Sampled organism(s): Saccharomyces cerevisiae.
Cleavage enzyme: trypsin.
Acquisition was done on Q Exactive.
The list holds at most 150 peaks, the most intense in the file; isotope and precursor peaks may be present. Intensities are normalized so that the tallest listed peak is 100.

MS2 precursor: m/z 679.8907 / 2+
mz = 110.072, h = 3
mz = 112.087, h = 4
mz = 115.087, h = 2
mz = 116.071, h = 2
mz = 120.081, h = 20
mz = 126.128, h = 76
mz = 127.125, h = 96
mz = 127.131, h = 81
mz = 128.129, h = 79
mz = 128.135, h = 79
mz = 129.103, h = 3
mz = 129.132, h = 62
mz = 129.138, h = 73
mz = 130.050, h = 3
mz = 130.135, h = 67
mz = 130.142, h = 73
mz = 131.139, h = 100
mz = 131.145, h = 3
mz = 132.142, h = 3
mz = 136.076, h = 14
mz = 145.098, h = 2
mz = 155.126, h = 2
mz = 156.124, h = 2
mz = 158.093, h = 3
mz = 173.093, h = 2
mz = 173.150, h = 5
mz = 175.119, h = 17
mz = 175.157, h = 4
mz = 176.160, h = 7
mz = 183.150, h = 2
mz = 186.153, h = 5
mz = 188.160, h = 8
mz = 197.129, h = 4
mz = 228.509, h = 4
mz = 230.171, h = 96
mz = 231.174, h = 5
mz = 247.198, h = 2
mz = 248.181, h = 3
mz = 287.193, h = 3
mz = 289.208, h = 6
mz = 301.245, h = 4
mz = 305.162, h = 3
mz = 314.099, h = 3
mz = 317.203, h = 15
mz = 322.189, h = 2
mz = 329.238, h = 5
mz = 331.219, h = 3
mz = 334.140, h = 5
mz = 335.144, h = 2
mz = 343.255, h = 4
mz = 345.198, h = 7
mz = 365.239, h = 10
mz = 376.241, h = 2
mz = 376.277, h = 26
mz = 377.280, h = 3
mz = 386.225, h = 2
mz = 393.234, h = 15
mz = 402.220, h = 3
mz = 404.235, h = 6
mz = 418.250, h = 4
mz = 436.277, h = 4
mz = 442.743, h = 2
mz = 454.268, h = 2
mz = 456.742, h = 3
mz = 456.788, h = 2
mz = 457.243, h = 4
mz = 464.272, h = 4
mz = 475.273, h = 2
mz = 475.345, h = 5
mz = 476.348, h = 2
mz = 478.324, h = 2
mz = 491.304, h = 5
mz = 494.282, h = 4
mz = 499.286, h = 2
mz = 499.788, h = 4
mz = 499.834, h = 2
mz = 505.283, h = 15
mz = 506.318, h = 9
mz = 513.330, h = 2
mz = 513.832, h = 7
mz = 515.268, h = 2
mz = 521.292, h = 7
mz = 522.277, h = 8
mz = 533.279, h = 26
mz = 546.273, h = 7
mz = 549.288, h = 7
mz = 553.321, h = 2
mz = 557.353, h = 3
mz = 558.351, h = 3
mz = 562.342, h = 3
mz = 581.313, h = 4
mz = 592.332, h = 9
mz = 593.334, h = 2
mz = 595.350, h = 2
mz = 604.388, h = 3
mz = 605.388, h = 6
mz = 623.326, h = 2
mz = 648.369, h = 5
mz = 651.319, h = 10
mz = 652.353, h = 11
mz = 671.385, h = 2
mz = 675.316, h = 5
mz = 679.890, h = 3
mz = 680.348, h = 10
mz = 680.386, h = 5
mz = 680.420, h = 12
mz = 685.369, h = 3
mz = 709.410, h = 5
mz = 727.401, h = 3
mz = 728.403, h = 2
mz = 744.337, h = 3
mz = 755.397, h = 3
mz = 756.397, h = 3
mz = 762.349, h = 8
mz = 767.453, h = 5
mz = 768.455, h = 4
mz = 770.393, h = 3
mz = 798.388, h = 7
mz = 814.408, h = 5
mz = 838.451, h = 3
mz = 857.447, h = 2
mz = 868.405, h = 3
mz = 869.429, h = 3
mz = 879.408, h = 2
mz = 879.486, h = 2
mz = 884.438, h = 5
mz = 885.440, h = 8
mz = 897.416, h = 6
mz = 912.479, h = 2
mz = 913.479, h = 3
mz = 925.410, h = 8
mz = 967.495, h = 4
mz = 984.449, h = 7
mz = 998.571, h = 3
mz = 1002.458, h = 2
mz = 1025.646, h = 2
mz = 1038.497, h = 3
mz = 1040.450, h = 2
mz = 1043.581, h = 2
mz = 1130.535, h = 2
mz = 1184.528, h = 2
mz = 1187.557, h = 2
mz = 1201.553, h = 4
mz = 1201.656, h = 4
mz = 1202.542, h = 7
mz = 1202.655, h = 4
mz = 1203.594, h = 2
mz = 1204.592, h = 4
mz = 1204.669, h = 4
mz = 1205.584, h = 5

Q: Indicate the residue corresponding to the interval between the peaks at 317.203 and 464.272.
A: Gap 147.069: phenylalanine (F), residue mass 147.068.

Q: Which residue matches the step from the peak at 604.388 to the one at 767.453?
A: The distance between the peaks is 163.065, which fits the residue mass of tyrosine (Y), 163.063.

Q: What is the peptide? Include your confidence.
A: [+229.1629]-SFQYEVK[+229.1629] - very strong

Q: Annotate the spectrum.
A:
120.081 → imm F
126.128 → reporter ion
127.125 → reporter ion
127.131 → reporter ion
128.129 → reporter ion
128.135 → reporter ion
129.132 → reporter ion
129.138 → reporter ion
130.135 → reporter ion
130.142 → reporter ion
131.139 → reporter ion
131.145 → reporter ion
132.142 → reporter ion iso1
136.076 → imm Y
230.171 → cleaved tag
231.174 → cleaved tag iso1
289.208 → a(1)
317.203 → b(1)
376.277 → y(1)
377.280 → y(1) iso1
436.277 → a(2)
464.272 → b(2)
475.345 → y(2)
476.348 → y(2) iso1
592.332 → b(3)
593.334 → b(3) iso1
604.388 → y(3)
671.385 → precursor-NH3++
679.890 → precursor++
727.401 → a(4)
728.403 → a(4) iso1
755.397 → b(4)
767.453 → y(4)
768.455 → y(4) iso1
884.438 → b(5)
Probable co-eluting peptide: [+229.1629]-YEEFADK[+229.1629] (2+), giving y(2) 491.304, b(2) 522.277, y(3) 562.342, b(3) 651.319, y(4) 709.410, b(4) 798.388, y(5) 838.451, b(5) 869.429, y(6) 967.495, b(6) 984.449